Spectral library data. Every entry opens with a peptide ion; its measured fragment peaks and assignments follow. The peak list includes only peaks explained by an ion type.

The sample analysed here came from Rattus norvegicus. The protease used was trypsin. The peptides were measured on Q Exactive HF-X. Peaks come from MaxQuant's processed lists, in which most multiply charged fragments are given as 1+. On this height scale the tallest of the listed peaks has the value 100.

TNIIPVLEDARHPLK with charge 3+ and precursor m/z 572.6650
102.056 / 7.3 <E immonium>, 110.072 / 22.8 <H immonium>, 129.102 / 89.4 <y(1)-H2O>,
130.087 / 25.2 <y(1)-NH3>, 147.113 / 72.7 <y(1)>, 188.104 / 4.6 <a(2)>,
198.089 / 3.8 <b(2)-H2O>, 199.071 / 7.2 <b(2)-NH3>, 216.098 / 100.0 <b(2)>,
242.188 / 8.8 <y(2)-H2O>, 260.197 / 91.9 <y(2)>, 301.188 / 4.1 <a(3)>,
310.211 / 10.7 <IPV internal>, 329.182 / 27.5 <b(3)>, 357.252 / 16.5 <y(3)>,
539.806 / 7.0 <y(9)++>, 554.282 / 5.3 <PVLED internal>, 629.348 / 5.3 <y(11)-NH3++>,
694.396 / 7.9 <y(12)++>, 721.445 / 17.9 <y(6)>, 836.488 / 8.3 <y(7)>,
1078.607 / 31.5 <y(9)>, 1177.689 / 9.6 <y(10)>, 1274.722 / 57.8 <y(11)>
Estimated confidence: confident

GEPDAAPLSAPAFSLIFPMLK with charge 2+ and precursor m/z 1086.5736
120.081 / 5.8 <F immonium>, 129.102 / 4.7 <y(1)-H2O>, 141.102 / 5.4 <AP-CO internal>,
147.113 / 5.0 <y(1)>, 159.077 / 4.5 <a(2)>, 169.097 / 9.8 <AP internal>,
183.149 / 24.9 <PL-CO internal>, 185.092 / 7.1 <PD-CO internal>, 187.071 / 15.7 <b(2)>,
211.144 / 16.0 <PL internal>, 213.087 / 55.0 <PD internal>, 227.102 / 3.1 <EP internal>,
229.101 / 11.4 <PM internal>, 256.129 / 5.9 <a(3)>, 258.106 / 10.8 <DAA internal>,
260.197 / 12.3 <y(2)>, 280.166 / 12.2 <PLS-H2O internal>, 284.124 / 100.0 <b(3)>,
298.177 / 18.3 <PLS internal>, 316.165 / 9.4 <PAF internal>, 327.168 / 17.5 <SAPA internal>,
355.161 / 46.9 <PDAA internal>, 369.215 / 14.7 <APLS internal>, 403.197 / 8.1 <PAFS internal>,
470.181 / 15.9 <b(5)>, 488.288 / 72.8 <y(4)>, 513.232 / 19.4 <a(6)>,
516.280 / 21.6 <PAFSL internal>, 523.216 / 5.3 <b(6)-H2O>, 537.303 / 6.0 <PLSAPA internal>,
541.224 / 27.1 <b(6)>, 565.300 / 4.1 <PDAAPL internal>, 629.367 / 25.4 <PAFSLI internal>,
635.358 / 45.9 <y(5)>, 748.442 / 16.7 <y(6)>, 861.520 / 4.0 <y(7)>,
1095.625 / 6.7 <y(9)>, 1263.720 / 57.3 <y(11)>, 1334.742 / 6.6 <y(12)>,
1631.917 / 51.5 <y(15)>
Estimated confidence: probable
Could also be: GEPADAPLSAPAFSLIFPMLK [unlikely]